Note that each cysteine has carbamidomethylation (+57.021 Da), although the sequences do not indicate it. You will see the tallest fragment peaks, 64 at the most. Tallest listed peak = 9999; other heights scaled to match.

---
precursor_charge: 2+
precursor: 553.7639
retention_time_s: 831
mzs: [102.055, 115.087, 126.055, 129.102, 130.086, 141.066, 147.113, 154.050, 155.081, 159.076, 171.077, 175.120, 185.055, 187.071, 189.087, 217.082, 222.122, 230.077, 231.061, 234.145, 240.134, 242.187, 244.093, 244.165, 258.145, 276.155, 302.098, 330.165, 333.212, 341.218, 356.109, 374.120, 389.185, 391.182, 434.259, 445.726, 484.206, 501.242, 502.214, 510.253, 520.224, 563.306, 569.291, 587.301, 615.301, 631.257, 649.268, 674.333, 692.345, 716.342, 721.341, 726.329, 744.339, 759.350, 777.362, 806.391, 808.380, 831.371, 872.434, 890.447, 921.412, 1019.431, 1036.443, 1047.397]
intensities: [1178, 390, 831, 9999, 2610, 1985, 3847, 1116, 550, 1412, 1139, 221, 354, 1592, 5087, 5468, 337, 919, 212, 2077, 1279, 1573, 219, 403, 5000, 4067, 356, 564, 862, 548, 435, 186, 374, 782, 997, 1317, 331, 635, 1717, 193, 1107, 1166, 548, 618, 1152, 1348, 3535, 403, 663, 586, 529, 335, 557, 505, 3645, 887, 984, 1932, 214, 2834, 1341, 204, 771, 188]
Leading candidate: SELKEEDEK
Est. probability: 0.99
Alternatives: nothing close
Intensity explained: 69%
Backbone bonds with an ion: 8 of 8
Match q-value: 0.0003
Precursor neutral mass: 1105.513 Da
Stretches of unproven order: none
Fragment assignments: 102.055 -> imm(E), 129.102 -> y1-H2O, 130.086 -> y1-NH3, 147.113 -> y1, 189.087 -> a2, 217.082 -> b2, 242.187 -> int. LK, 258.145 -> y2-H2O, 276.155 -> y2, 330.165 -> b3, 356.109 -> int. EED-H2O, 374.120 -> int. EED, 389.185 -> y6²⁺, 391.182 -> y3, 445.726 -> y7²⁺, 501.242 -> y8-H2O²⁺, 502.214 -> y4-H2O, 510.253 -> y8²⁺, 520.224 -> y4, 569.291 -> b5-H2O, 587.301 -> b5, 631.257 -> y5-H2O, 649.268 -> y5, 716.342 -> b6, 759.350 -> y6-H2O, 777.362 -> y6, 831.371 -> b7, 872.434 -> y7-H2O, 890.447 -> y7
Probably co-isolated: ADDNEETVSK [z=2] - 187.071 -> b2, 234.145 -> y2, 302.098 -> b3, 333.212 -> y3, 434.259 -> y4, 563.306 -> y5, 692.345 -> y6, 806.391 -> y7, 921.412 -> y8, 1036.443 -> y9

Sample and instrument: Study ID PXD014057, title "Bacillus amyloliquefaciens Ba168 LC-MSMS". Sample: Bacillus amyloliquefaciens. Recorded for this sample: strain: Ba168 (CGMCC 6462); material: culture supernatant proteins; medium: inorganic nitrogen medium (glucose, ammonium sulfate); time: 72 h; extract: ammonium sulfate precipitate, tryptic digest. Digestion of the proteins employed trypsin. MS used: Q Exactive.